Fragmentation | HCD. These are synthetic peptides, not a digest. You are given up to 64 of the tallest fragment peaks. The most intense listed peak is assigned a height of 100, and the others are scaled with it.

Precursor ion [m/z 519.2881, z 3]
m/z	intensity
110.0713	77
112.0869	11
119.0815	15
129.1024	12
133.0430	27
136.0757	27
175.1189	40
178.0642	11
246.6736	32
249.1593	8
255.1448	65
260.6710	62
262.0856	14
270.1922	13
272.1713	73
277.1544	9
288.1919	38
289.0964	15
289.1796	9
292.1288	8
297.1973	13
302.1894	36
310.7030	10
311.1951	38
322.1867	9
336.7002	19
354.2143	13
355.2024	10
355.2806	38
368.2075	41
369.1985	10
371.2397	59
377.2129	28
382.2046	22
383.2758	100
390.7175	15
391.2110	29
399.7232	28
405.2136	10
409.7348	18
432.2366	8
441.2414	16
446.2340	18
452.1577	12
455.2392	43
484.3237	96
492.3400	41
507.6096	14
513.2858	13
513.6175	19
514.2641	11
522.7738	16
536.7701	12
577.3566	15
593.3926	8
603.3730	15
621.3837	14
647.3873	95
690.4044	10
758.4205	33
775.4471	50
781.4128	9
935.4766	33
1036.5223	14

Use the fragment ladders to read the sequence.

The uncharged mass of the precursor at m/z 519.2881 (3+) is 1554.842 Da.

The y ladder begins at 19.018 (water plus a proton) and is read from the C-terminus:
y1 175.1189: +156.1011 = R
y2 272.1713: +97.0524 = P
y3 371.2397: +99.0684 = V
y4 484.3237: +113.0840 = L/I
y5 647.3873: +163.0636 = Y
y6 775.4471: +128.0598 = Q
y7 935.4766: +160.0295 = C(+57.02)
y8 1036.5223: +101.0457 = T
Last y ion to whole peptide (MH+): 519.33 = a gap (residues unknown)

The b series goes from the N-terminus, and its starting value is a proton (1.007):
b2 270.1922: +269.1849 = a gap consistent with L/I + R
b3 383.2758: +113.0836 = L/I
b5 621.3837: +238.1079 = a gap consistent with H + T
b6 781.4128: +160.0291 = C(+57.02)

The complement of y 1036.5223 lies 137.06 from b 383.2758: H

These singly charged ions give only part of the sequence: <269.1849>LHTC[+57.0215]QYLVPR. Mass does not tell L from I, so L stands for either.

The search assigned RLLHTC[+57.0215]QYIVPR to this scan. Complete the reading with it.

Gap 269.1849 -> RL (269.185)
The peptide's calculated mass is 1554.845 Da.

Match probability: 99%
Assigned peaks: 110.0713 [Imm-H], 112.0869 [Imm-R-NH3], 133.0430 [Imm-C(cam)], 136.0757 [Imm-Y], 175.1189 [y1], 249.1593 [YI-CO internal], 255.1448 [y2-NH3], 260.6710 [b4^2], 262.0856 [TC[+57.0215] internal], 270.1922 [b2], 272.1713 [y2], 277.1544 [YI internal], 289.0964 [C[+57.0215]Q internal], 292.1288 [QY internal], 302.1894 [b5-H2O^2], 311.1951 [b5^2], 354.2143 [y3-NH3], 355.2806 [a3], 371.2397 [y3], 382.2046 [b6-H2O^2], 383.2758 [b3], 391.2110 [b6^2], 405.2136 [QYI internal], 446.2340 [b7-H2O^2], 452.1577 [C[+57.0215]QY internal], 455.2392 [b7^2], 484.3237 [y4], 513.2858 [precursor-H2O^3], 513.6175 [precursor-NH3^3], 536.7701 [b8^2], 603.3730 [b5-H2O], 621.3837 [b5], 647.3873 [y5], 758.4205 [y6-NH3], 775.4471 [y6], 781.4128 [b6], 935.4766 [y7], 1036.5223 [y8]